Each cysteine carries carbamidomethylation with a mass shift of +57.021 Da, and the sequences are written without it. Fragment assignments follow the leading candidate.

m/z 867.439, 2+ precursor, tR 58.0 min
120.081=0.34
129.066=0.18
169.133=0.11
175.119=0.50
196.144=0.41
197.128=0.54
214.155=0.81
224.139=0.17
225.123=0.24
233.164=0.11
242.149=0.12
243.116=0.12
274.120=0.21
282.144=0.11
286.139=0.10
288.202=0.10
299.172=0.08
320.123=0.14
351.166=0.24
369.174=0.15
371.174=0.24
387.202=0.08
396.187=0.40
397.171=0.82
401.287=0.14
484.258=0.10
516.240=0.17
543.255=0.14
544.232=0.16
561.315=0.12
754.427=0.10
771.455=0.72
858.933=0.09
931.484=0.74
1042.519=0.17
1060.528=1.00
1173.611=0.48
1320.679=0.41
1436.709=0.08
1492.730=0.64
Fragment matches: imm. F = 120.081, y(1) = 175.119, a(2) = 214.155, b(2)-H2O = 224.139, b(2)-NH3 = 225.123, b(2) = 242.149, internal LC = 274.120, b(3)-NH3 = 282.144, internal IGD = 286.139, y(2) = 288.202, b(3) = 299.172, internal GDF = 320.123, internal CPL = 371.174, b(4)-H2O = 396.187, b(4)-NH3 = 397.171, y(3) = 401.287, internal PLCL = 484.258, b(5)-H2O = 543.255, y(4) = 561.315, y(6)-NH3 = 754.427, y(6) = 771.455, precursor-NH3²⁺ = 858.933, y(7) = 931.484, y(8)-H2O = 1042.519, y(8) = 1060.528, y(9) = 1173.611, y(10) = 1320.679, y(12) = 1492.730
Top hit: QIGDFIECPLCLLR
Match confidence: 0.99
Mods: only the fixed ones | Formula: C76H124N20O22S2 | Calculated mass: 1732.8640 Da | Explained intensity: 80% | Bond coverage: 11 of 13 | Order not fixed by the main ion series: Q1-I2, P9-L10

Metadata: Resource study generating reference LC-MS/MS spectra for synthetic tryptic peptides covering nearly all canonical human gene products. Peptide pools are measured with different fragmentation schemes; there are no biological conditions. Experimental condition: run type: standard. Which fragmentation method? HCD. Origin: chemical peptide synthesis.